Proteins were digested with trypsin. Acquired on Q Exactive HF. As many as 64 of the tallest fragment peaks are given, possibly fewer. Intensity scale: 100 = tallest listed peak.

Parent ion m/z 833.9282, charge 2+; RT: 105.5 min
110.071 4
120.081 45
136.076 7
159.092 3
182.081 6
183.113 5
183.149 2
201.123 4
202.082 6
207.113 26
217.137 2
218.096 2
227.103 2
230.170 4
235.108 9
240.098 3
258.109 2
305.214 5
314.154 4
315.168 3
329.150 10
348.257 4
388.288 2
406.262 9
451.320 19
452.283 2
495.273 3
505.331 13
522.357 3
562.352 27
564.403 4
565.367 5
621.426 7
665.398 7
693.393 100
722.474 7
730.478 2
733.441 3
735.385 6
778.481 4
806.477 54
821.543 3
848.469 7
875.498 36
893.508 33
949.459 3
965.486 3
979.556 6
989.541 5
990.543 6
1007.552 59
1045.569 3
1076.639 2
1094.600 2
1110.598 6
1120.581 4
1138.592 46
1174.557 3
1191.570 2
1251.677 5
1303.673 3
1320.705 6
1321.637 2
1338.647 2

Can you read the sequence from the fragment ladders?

From precursor m/z 833.9282 and charge 2+, the neutral mass comes to 1665.842 Da.

b ladder, read from the N-terminal end, beginning with a proton (1.007):
b1 406.262: +405.255 = T with the terminal +304.21
b2 505.331: +99.069 = V
b3 562.352: +57.021 = G
b4 693.393: +131.041 = M
b5 806.477: +113.084 = L/I
b6 893.508: +87.031 = S
b7 1007.552: +114.044 = N
b8 1138.592: +131.040 = M
b9 1251.677: +113.085 = L/I
From the last b ion up to MH+ less water: 397.16 = a gap (residues unknown)

Partial sequence: (tmtpro)-TVGMLSNML<397.16>. I and L are not distinguished.

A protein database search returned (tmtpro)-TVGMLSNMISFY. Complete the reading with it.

397.16: SFY, 397.164 by calculation
Its calculated mass is 1665.843 Da, and the precursor gives 1665.842.

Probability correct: 0.99
Annotation: 182.08 [y1+] | 329.15 [y2+] | 406.26 [b1+] | 505.33 [b2+] | 562.35 [b3+] | 693.39 [b4+] | 806.48 [b5+] | 893.51 [b6+] | 1007.55 [b7+] | 1138.59 [b8+] | 1251.68 [b9+] | 875.50 [b6-H2O+] | 989.54 [b7-H2O+] | 1120.58 [b8-H2O+] | 1320.71 [b10-H2O+] | 665.40 [a4+] | 778.48 [a5+] | 979.56 [a7+] | 1110.60 [a8+] | 183.11 [internal LS-H2O] | 201.12 [internal LS] | 202.08 [internal SN] | 207.11 [internal SF-CO] | 235.11 [internal SF] | 315.17 [internal LSN] | 120.08 [imm F] | 136.08 [imm Y] | 305.21 [cleaved tag] | 990.54 [b7-H2O+ M+1]